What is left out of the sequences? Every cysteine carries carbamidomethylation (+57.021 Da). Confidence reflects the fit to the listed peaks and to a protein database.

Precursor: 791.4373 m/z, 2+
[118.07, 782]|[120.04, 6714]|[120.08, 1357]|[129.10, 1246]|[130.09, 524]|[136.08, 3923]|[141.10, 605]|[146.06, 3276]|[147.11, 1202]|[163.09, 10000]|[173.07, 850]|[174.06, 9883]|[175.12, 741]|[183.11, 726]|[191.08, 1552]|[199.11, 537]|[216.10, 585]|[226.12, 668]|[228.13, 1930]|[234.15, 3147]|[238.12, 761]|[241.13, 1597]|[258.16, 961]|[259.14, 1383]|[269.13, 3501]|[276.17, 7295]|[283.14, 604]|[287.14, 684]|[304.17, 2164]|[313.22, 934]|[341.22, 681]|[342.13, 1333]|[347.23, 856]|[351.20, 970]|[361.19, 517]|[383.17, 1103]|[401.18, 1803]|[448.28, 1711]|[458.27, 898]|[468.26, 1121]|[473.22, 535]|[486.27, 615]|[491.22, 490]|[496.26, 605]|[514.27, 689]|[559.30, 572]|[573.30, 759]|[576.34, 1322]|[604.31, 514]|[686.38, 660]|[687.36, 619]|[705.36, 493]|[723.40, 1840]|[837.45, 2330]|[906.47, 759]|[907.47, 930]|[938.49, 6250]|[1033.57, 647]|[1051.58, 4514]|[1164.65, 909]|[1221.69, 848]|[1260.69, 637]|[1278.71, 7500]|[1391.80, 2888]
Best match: W(kyn)LGGLLTNFQTISK
Conf.: 0.90
Chemical formula: C73H116N18O21; Share of listed intensity explained: 53%; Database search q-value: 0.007; From protein: 30S ribosomal protein S2 (rpsB, A0ACD4B1K3); Neutral mass: 1580.860 Da; Order taken from the database: G4-L5
Assigned peaks: {"147.11": "y(1)", "234.15": "y(2)", "347.23": "y(3)", "448.28": "y(4)", "576.34": "y(5)", "723.40": "y(6)", "837.45": "y(7)", "938.49": "y(8)", "1051.58": "y(9)", "1221.69": "y(11)", "1278.71": "y(12)", "1391.80": "y(13)", "304.17": "b(2)", "361.19": "b(3)", "129.10": "y(1)-H2O", "130.09": "y(1)-NH3", "559.30": "y(5)-NH3", "1033.57": "y(9)-H2O", "1260.69": "y(12)-H2O", "163.09": "a(1)", "276.17": "a(2)", "216.10": "internal-TN", "228.13": "internal-LGG", "341.22": "internal-LGGL", "120.08": "F immonium"}

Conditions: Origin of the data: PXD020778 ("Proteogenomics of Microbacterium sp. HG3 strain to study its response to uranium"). Species: Microbacterium sp. Sample details: strain: HG3. Digested with trypsin. Acquired on Q Exactive HF.